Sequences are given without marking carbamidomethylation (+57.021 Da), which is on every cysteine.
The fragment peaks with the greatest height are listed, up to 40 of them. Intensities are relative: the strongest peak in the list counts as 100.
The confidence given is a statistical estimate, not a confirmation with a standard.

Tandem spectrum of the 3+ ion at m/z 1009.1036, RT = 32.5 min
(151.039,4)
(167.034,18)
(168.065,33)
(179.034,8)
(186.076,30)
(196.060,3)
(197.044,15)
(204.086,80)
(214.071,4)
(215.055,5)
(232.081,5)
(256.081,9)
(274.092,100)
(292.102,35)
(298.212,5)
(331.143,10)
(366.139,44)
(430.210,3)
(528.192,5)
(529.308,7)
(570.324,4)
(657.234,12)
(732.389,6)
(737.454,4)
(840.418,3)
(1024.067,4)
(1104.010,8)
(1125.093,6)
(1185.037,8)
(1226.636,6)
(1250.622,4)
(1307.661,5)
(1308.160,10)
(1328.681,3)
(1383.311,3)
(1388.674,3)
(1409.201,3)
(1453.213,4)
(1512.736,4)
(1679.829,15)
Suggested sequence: unidentified

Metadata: Experimental condition: material: plasma. Digested with trypsin. Ion dissociation was performed by HCD.